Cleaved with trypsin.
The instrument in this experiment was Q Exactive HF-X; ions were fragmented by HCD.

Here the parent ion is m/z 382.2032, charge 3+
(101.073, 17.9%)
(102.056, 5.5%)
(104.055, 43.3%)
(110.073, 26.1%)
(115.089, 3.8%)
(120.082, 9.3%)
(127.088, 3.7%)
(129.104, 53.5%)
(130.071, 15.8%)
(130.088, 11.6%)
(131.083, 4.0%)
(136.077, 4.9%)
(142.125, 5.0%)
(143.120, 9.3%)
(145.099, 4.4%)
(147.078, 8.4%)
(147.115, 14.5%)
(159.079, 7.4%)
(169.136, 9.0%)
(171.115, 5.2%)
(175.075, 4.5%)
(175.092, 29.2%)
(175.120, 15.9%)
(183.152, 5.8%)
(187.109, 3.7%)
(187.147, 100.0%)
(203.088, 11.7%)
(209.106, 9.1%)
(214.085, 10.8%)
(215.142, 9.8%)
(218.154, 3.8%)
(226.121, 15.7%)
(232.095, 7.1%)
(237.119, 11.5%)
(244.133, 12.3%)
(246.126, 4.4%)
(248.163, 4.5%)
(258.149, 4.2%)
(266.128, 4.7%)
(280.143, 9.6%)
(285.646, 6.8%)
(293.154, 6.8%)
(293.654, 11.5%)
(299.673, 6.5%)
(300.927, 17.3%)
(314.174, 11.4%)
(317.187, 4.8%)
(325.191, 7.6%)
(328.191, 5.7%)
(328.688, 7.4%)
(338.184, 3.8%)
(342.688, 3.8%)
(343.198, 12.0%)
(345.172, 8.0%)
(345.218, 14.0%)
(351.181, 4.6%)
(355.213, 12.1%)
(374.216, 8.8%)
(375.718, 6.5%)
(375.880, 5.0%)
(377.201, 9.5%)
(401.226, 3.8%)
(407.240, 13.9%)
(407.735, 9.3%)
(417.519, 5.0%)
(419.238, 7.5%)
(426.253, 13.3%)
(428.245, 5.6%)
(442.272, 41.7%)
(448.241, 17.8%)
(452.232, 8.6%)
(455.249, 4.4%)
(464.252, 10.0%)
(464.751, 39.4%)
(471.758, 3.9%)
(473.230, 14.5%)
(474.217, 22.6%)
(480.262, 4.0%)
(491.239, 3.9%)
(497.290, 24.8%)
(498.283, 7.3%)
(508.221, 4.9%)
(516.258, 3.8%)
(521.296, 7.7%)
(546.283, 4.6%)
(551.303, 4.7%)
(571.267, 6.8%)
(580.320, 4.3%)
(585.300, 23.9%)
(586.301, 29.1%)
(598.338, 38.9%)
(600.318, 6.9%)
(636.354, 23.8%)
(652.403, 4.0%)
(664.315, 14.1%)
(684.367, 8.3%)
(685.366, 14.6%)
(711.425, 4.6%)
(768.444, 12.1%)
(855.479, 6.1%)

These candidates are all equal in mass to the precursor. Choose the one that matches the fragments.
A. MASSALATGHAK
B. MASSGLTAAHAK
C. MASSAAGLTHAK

Answer: B, MASSGLTAAHAK. Matching the b and y ions to the spectrum gives 8 for A, 13 for B and 8 for C.

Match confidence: almost certain
Interpreted peaks: 104.055 -> immonium M, 110.073 -> immonium H, 129.104 -> y1-18, 130.088 -> y1-17, 147.115 -> y1, 175.092 -> a2, 203.088 -> b2, 214.085 -> internal SSG-18, 218.154 -> y2, 226.121 -> internal TAA-18, 232.095 -> internal SSG, 244.133 -> internal TAA, 258.149 -> internal SGL, 280.143 -> internal AAH, 299.673 -> y6^2+, 338.184 -> y3-17, 351.181 -> internal AAHA, 355.213 -> y3, 375.718 -> y8-18^2+, 419.238 -> y9-18^2+, 426.253 -> y4, 428.245 -> y9^2+, 471.758 -> y10^2+, 480.262 -> y5-17, 497.290 -> y5, 598.338 -> y6, 711.425 -> y7, 768.444 -> y8, 855.479 -> y9